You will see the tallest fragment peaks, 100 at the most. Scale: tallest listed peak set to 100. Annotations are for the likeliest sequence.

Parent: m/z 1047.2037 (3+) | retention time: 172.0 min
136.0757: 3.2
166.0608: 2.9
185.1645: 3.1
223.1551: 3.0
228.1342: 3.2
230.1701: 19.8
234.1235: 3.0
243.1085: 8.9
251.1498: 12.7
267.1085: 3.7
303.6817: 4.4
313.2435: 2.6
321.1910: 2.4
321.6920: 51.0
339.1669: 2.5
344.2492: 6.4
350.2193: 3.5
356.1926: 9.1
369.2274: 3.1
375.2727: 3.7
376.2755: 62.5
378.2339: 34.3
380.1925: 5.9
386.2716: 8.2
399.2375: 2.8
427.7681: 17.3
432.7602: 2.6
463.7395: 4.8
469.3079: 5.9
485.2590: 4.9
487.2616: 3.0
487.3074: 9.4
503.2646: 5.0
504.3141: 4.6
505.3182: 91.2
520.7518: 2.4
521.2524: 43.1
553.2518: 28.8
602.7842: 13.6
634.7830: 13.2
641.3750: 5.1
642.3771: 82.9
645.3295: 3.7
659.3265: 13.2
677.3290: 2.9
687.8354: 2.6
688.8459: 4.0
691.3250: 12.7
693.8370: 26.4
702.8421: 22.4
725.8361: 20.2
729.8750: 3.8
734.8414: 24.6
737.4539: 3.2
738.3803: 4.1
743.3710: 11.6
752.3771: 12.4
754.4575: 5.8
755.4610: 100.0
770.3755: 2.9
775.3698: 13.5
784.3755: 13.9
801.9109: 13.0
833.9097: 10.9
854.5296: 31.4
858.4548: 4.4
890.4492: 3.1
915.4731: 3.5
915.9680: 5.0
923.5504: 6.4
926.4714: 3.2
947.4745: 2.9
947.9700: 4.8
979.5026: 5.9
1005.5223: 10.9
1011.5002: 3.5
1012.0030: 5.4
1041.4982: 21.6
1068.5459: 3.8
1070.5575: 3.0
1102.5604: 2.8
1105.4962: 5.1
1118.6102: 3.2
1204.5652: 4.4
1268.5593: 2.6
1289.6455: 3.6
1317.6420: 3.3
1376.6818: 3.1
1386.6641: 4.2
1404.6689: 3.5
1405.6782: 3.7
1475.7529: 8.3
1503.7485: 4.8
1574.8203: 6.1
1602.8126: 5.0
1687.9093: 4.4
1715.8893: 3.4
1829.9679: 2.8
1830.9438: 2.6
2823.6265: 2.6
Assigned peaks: 755.4610 y4; 505.3182 y2; 642.3771 y3; 376.2755 y1; 321.6920 y3²⁺; 378.2339 y4²⁺; 854.5296 y5; 553.2518 b7²⁺; 734.8414 b10²⁺; 1041.4982 b7-CH4SO; 725.8361 b10-H2O²⁺; 230.1701 whole tag; 427.7681 y5²⁺; 784.3755 b11²⁺; 775.3698 b11-H2O²⁺; 634.7830 b8²⁺; 691.3250 b9²⁺; 251.1498 internal-LH; 1005.5223 y6; 833.9097 b12²⁺; 487.3074 y2-H2O; 356.1926 internal-LNQ; 243.1085 internal-NQ; 386.2716 b1; 469.3079 b2-CH4SO; 380.1925 internal-LHE; 1012.0030 b15²⁺ M+1; 1105.4962 b7; 1602.8126 b12-CH4SO; 503.2646 y6²⁺; 947.9700 b14²⁺ M+1; 1503.7485 b11-CH4SO; 1204.5652 b8-CH4SO; 1405.6782 b10-CH4SO M+1; 267.1085 internal-HE; 350.2193 internal-VLH; 1011.5002 b15²⁺; 1404.6689 b10-CH4SO; 1715.8893 b13-CH4SO; 1317.6420 b9-CH4SO; 228.1342 internal-LN; 1118.6102 y7; 136.0757 imm(Y); 737.4539 y4-H2O; 926.4714 b6-CH4SO; 890.4492 b13²⁺; 369.2274 y4-H2O²⁺; 223.1551 internal-LH-CO; 947.4745 b14²⁺; 1268.5593 b8
Best match: (+229.16)-RM(+15.99)PC(+57.02)AEDYLSVVLNQLC(+47.98)VLHEK(+229.16)
Estimated confidence: 0.75
Also possible: (+229.16)-RMP(+15.99)C(+57.02)AEDYLSVVLNQLC(+47.98)VLHEK(+229.16), 0.10
Protein: Albumin (ALB, P02768)

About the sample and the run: In terms of species, the sample is from Homo sapiens. Sample details: material: lung tissue; clinical group: never-smoker lung adenocarcinoma without EGFR or ALK alteration; extract: tryptic peptides, high-pH reversed-phase fraction, global proteome; fraction: 3. Protein digestion was performed with trypsin. Note that the data were acquired on Q Exactive with HCD fragmentation.